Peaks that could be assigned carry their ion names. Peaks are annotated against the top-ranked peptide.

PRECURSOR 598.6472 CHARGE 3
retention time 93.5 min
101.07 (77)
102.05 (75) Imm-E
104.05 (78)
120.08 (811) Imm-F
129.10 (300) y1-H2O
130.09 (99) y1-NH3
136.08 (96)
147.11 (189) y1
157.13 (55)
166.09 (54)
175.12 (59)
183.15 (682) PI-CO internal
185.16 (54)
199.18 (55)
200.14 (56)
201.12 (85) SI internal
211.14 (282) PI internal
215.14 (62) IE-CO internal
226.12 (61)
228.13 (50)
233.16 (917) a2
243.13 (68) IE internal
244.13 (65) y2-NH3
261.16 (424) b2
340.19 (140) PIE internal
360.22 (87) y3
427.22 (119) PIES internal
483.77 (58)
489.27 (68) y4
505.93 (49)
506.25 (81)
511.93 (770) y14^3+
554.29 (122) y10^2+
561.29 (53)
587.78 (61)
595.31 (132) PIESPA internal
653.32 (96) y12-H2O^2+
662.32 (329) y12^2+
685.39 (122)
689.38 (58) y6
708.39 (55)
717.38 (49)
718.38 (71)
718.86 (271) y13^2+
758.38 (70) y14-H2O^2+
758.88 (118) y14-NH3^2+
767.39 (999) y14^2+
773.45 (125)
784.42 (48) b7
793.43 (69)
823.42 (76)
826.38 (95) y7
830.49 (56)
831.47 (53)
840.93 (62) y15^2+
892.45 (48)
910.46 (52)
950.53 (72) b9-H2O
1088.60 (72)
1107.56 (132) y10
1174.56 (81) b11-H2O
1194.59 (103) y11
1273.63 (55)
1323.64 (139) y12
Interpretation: IFPIESPAIDSIEVNK, carrying a sodium ion in place of a proton (+21.982 Da) at an undetermined site
Confidence: 0.90
Neutral mass: 1792.920 Da

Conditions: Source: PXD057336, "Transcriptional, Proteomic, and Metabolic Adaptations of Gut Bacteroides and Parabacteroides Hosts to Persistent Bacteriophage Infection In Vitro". Peptides were produced with trypsin as the protease. Mass spectrometer Orbitrap Exploris 480, fragmentation HCD.